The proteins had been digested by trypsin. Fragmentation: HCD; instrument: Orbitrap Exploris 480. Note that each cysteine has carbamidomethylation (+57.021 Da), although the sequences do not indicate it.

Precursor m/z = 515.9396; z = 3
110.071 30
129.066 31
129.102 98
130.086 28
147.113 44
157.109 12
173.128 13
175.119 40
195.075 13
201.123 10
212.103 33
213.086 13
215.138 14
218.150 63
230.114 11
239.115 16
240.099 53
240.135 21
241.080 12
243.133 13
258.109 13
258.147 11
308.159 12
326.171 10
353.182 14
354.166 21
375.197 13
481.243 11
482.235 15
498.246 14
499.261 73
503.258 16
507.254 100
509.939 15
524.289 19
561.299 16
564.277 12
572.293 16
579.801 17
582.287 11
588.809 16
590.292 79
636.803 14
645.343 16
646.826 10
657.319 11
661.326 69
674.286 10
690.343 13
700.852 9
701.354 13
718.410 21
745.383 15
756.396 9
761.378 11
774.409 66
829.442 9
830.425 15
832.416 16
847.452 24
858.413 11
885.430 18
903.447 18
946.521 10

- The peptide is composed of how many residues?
  The peptide is 13 residues long.

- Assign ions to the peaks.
  129.102 y1-H2O
218.150 y2
240.099 b2-NH3
147.113 y1
130.086 y1-NH3
847.452 y7
718.410 y6
524.289 y9++
579.801 y10-H2O++
239.115 b2-H2O
588.809 y10++
830.425 y7-NH3
509.939 p-H2O+++
353.182 b3-NH3
481.243 b4-H2O
582.287 b5-H2O
201.123 y2-NH3
946.521 y8
829.442 y7-H2O

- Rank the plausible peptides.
  QQLETVEKEKDAK
Assignment confidence: almost certain

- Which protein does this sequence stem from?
  Nuclear mitotic apparatus protein 1 (Numa1, E9Q7G0), residues 598 to 610.

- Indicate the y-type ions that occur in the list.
  y1, y2, y6, y7, y8, y9 and y10.

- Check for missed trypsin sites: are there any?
  Missed after K8 and K10; count 2.

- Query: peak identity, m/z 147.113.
  mz=147.113; ion=y1; description=the last residue (K), charge 1+